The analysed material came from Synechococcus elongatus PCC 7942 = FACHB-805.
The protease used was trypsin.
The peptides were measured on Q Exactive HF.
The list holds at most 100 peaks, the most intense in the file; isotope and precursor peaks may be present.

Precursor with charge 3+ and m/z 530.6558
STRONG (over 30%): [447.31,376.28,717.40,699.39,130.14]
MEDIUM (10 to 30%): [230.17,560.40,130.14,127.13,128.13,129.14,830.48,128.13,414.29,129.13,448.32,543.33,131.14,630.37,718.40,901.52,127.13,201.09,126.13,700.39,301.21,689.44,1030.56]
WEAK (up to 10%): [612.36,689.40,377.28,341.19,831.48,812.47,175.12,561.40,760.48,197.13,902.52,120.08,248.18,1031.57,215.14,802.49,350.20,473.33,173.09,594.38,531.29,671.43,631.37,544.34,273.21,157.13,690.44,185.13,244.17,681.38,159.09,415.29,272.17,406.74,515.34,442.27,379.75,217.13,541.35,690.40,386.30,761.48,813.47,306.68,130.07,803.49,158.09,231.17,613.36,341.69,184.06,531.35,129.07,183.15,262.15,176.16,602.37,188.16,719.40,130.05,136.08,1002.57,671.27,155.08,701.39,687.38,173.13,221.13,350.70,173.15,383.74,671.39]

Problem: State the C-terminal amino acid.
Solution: Lysine (K)

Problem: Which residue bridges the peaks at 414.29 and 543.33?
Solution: The difference is 129.04, which corresponds to glutamate (E), residue mass 129.04.

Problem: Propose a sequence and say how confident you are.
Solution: (tmt)-ALESSLAEIAK(tmt)
Posterior probability: 99%
Lower-ranked matches: n/a

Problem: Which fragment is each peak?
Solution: y1+ 376.28; y2+ 447.31; y3+ 560.40; y4+ 689.44; y5+ 760.48; b1+ 301.21; b2+ 414.29; b3+ 543.33; b4+ 630.37; b5+ 717.40; b6+ 830.48; b7+ 901.52; b8+ 1030.56; y4-H2O+ 671.43; b4-H2O+ 612.36; b5-H2O+ 699.39; b6-H2O+ 812.47; a1+ 273.21; a2+ 386.30; a3+ 515.34; a4+ 602.37; a5+ 689.40; a6+ 802.49; a8+ 1002.57; LA-CO internal 157.13; AE-CO internal 173.09; LA internal 185.13; AE internal 201.09; intact tag 230.17; reporter ion 126.13; reporter ion 127.13; reporter ion 127.13; reporter ion 128.13; reporter ion 128.13; reporter ion 129.13; reporter ion 129.14; reporter ion 130.14; reporter ion 130.14; reporter ion 131.14; intact tag isotope 231.17; y1+ isotope 377.28; b2+ isotope 415.29; y2+ isotope 448.32; b3+ isotope 544.34; y3+ isotope 561.40; b4-H2O+ isotope 613.36; b4+ isotope 631.37; a5+ isotope 690.40; y4+ isotope 690.44; b5-H2O+ isotope 700.39; b5-H2O+ 2nd isotope 701.39; b5+ isotope 718.40; b5+ 2nd isotope 719.40; y5+ isotope 761.48; a6+ isotope 803.49; b6-H2O+ isotope 813.47; b6+ isotope 831.48; b7+ isotope 902.52; b8+ isotope 1031.57